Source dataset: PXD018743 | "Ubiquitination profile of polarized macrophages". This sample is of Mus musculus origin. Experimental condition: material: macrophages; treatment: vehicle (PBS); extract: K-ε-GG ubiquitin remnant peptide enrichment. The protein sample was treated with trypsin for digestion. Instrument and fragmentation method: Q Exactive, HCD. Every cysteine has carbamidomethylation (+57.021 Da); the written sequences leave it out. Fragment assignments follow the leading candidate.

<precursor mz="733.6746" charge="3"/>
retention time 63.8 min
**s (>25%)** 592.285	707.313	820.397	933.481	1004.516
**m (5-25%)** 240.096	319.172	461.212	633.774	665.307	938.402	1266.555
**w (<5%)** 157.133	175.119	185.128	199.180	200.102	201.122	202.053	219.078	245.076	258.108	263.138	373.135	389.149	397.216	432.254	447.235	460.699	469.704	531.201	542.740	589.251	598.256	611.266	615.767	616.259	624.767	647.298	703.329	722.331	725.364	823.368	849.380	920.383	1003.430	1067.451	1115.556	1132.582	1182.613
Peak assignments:
| m/z | ion |
|---|---|
| 157.133 | AI-CO internal |
| 175.119 | y1 |
| 185.128 | AI internal |
| 200.102 | QA internal |
| 219.078 | b2 |
| 240.096 | EQ-H2O internal |
| 245.076 | DE internal |
| 258.108 | EQ internal |
| 319.172 | y3 |
| 373.135 | DEQ internal |
| 389.149 | IDC internal |
| 397.216 | b3-CH4SO |
| 432.254 | y4 |
| 447.235 | K[GG]GF internal |
| 460.699 | b8-H2O^2 |
| 461.212 | b3 |
| 469.704 | b8^2 |
| 589.251 | b10-H2O^2 |
| 592.285 | y5 |
| 598.256 | b10^2 |
| 624.767 | b11-H2O^2 |
| 633.774 | b11^2 |
| 647.298 | b5-H2O |
| 665.307 | b5 |
| 707.313 | y6 |
| 722.331 | b6 |
| 820.397 | y7 |
| 823.368 | b7 |
| 920.383 | b8-H2O |
| 933.481 | y8 |
| 938.402 | b8 |
| 1004.516 | y9 |
| 1067.451 | b9 |
| 1115.556 | y10-NH3 |
| 1132.582 | y10 |
| 1266.555 | b11 |
Rank 1: AM[Oxidation]K[GG]GFGTDEQAIIDCLGSR, 99%
Modifications: oxidation on M2 and a diglycine remnant of ubiquitin on K3; Theoretical neutral mass: 2198.0096 Da; Error: -3.5 ppm; Share of listed intensity explained: 91%; Protein match: Annexin A11 (Anxa11, P97384); Protein positions: 210-228; Precursor neutral mass: 2198.002 Da; Order taken from the database: A1-M2, G4-F5, G17-S18